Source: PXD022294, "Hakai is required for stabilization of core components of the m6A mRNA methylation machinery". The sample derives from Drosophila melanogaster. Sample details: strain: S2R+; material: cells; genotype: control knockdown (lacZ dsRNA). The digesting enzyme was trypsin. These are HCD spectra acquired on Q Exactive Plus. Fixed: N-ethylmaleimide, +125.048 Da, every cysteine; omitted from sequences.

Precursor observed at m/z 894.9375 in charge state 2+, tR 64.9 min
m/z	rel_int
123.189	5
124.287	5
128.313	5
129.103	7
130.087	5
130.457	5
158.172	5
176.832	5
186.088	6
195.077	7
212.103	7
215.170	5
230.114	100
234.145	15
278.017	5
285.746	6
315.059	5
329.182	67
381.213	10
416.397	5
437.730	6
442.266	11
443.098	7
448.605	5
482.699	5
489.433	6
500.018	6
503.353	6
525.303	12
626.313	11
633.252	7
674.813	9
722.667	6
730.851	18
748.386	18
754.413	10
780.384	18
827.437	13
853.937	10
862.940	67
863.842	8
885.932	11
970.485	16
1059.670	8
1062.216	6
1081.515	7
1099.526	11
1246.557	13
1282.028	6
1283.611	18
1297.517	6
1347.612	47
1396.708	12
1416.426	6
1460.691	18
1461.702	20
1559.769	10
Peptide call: TQVITM[Oxidation]ESEKGSTFSK
Reliability: 0.99
Modifications: oxidation on M6
Calculated monoisotopic mass: 1787.8611 Da
Intensity explained: 72%
Backbone bonds with an ion: 10 of 15
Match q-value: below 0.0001
Source protein: Kismet, isoform C (kis, B7Z002)
Residues: 2555-2570
Protein's organism: Drosophila melanogaster
Precursor neutral mass: 1787.860 Da
Residues whose order the peaks leave open: T1-Q2, S8-E9, G11-T13, S15-K16
Labelled peaks:
| m/z | ion |
|---|---|
| 234.145 | y2 |
| 381.213 | y3 |
| 626.313 | y6 |
| 754.413 | y7 |
| 970.485 | y9 |
| 1099.526 | y10 |
| 1246.557 | y11 |
| 1347.612 | y12 |
| 1460.691 | y13 |
| 730.851 | y13^2 |
| 1559.769 | y14 |
| 780.384 | y14^2 |
| 230.114 | b2 |
| 329.182 | b3 |
| 442.266 | b4 |
| 129.103 | y1-H2O |
| 130.087 | y1-NH3 |
| 1081.515 | y10-H2O |
| 1283.611 | y12-CH4SO |
| 748.386 | y14-CH4SO^2 |
| 212.103 | b2-H2O |
| 525.303 | b5-H2O |
| 862.940 | precursor-CH4SO^2 |
| 885.932 | precursor-H2O^2 |
| 1461.702 | y13 iso1 |